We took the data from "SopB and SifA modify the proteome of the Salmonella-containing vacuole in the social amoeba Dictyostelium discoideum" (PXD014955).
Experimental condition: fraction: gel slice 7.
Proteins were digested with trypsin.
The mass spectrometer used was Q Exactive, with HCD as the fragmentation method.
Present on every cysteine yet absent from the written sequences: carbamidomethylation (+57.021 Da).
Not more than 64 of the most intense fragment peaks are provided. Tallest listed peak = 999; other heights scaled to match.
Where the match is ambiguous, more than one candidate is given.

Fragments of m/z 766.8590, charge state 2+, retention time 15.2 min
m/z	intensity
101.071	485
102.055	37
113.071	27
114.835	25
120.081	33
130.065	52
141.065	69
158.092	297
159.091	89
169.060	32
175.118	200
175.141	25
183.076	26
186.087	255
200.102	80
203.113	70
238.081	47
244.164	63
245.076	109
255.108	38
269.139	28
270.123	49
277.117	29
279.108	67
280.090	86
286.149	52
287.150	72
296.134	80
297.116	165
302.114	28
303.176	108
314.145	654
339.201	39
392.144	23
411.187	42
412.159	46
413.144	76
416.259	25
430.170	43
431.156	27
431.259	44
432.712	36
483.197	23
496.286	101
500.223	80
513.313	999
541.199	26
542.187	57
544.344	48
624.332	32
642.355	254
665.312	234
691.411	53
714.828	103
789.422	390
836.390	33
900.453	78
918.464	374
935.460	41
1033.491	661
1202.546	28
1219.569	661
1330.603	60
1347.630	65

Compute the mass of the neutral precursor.
The value is 1531.703 Da, the product of (m/z − 1.00728) and 2.

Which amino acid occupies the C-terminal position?
Arginine, i.e. R.

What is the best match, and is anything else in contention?
NAQWDEFEPIQR
Probability: 99%

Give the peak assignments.
y1 +R at 175.118 | y2 +Q at 303.176 | y3 +I at 416.259 | y4 +P at 513.313 | y5 +E at 642.355 | y6 +F at 789.422 | y7 +E at 918.464 | y8 +D at 1033.491 | y9 +W at 1219.569 | y10 +Q at 1347.630 | b2 +NA at 186.087 | b3 +Q at 314.145 | b4 +W at 500.223 | y4-NH3 at 496.286 | y7-H2O at 900.453 | y9-NH3 at 1202.546 | y10-NH3 at 1330.603 | y10-H2O++ at 665.312 | b2-NH3 at 169.060 | b3-H2O at 296.134 | b3-NH3 at 297.116 | b4-NH3 at 483.197 | a2 at 158.092 | a3 at 286.149 | int(AQ) at 200.102 | int(DE) at 245.076 | int(EF) at 277.117 | int(WD) at 302.114 | int(PIQ) at 339.201 | int(DEF) at 392.144 | int(WDE-H2O) at 413.144 | int(QWD) at 430.170 | int(WDE) at 431.156 | Imm-Q at 101.071 | Imm-E at 102.055 | Imm-F at 120.081 | Imm-W at 159.091

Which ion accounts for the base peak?
Ion: y4. m/z: 513.313. Corresponds to the last 4 residues (PIQR), charge 1+.

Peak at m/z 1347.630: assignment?
Ion: y10. m/z: 1347.630. Corresponds to the last 10 residues (QWDEFEPIQR), charge 1+.

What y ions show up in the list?
y1, y2, y3, y4, y5, y6, y7, y8, y9 and y10.